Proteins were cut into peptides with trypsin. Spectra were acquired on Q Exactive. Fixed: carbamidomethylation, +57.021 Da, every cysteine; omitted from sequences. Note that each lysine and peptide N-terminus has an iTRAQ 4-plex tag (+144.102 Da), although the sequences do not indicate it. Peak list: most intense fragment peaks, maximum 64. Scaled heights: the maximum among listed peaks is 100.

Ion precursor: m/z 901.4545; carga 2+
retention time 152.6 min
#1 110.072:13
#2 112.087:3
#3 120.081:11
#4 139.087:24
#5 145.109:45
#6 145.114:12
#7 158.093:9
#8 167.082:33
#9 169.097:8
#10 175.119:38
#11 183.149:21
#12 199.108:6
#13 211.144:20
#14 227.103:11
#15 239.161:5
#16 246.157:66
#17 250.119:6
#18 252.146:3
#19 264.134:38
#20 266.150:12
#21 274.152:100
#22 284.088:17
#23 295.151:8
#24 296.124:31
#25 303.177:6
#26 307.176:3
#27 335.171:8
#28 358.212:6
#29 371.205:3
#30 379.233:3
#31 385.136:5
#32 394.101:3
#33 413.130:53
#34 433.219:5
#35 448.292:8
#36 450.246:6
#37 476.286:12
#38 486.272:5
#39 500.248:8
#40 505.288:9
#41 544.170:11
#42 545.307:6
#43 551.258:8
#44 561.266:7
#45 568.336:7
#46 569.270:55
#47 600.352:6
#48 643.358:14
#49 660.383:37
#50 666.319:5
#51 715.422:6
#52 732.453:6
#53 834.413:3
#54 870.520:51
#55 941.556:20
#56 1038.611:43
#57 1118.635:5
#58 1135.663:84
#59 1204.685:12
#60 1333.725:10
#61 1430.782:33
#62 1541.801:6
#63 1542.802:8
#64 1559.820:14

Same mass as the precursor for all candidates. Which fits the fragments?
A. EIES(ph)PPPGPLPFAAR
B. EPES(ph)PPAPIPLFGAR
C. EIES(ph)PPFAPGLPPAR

It is B, EPES(ph)PPAPIPLFGAR. The number of matched b and y ions is 3 for A, 13 for B and 3 for C.

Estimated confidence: secure
Ions assigned: 175.119: y1 | 246.157: y2 | 303.177: y3 | 450.246: y4 | 660.383: y6 | 870.520: y8 | 941.556: y9 | 1038.611: y10 | 1135.663: y11 | 568.336: y11^2 | 274.152: b1 | 371.205: b2 | 500.248: b3 | 158.093: y1-17 | 433.219: y4-17 | 643.358: y6-17 | 1118.635: y11-17 | 1204.685: y12-98 | 1333.725: y13-98 | 1430.782: y14-98 | 569.270: b4-98 | 666.319: b5-98 | 834.413: b7-98 | 169.097: internal PA | 183.149: internal PI-28 | 199.108: internal PE-28 | 211.144: internal PI | 227.103: internal PE | 266.150: internal PPA | 358.212: internal PLF | 379.233: internal PAPI | 394.101: internal PES(ph) | 476.286: internal PPAPI | 486.272: internal PLFGA | 112.087: imm R-17 | 120.081: imm F | 145.109: tag ion